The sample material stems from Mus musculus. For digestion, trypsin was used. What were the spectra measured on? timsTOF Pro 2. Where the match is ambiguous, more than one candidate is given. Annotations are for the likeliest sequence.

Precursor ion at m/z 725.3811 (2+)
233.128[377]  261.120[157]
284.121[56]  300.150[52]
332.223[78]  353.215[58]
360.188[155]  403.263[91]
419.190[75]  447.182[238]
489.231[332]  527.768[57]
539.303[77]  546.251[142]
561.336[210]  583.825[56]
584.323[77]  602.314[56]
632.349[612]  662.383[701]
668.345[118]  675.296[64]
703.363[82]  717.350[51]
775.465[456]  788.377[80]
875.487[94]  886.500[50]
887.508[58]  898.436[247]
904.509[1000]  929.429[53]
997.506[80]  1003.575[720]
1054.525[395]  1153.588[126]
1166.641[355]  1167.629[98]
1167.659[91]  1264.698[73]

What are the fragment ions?
332.223 (y(3) +GKK), 403.263 (y(4) +A), 561.336 (y(6) +GT), 662.383 (y(7) +T), 775.465 (y(8) +I), 904.509 (y(9) +E), 1003.575 (y(10) +V), 1166.641 (y(11) +Y), 583.825 (y(11)++), 632.349 (y(12)++ +P), 284.121 (b(3) +ADP), 447.182 (b(4) +Y), 546.251 (b(5) +V), 675.296 (b(6) +E), 788.377 (b(7) +I), 886.500 (y(9)-H2O), 419.190 (a(4)), 233.128 (int PY-CO), 261.120 (int PY), 360.188 (int PYV), 489.231 (int PYVE), 602.314 (int PYVEI), 703.363 (int PYVEIT), 584.323 (y(11)++ isotope)

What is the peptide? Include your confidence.
ADPYVEITGTAGKK, probability 99%

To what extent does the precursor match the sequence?
The error is -2.4 ppm, given a calculated m/z of 725.3828.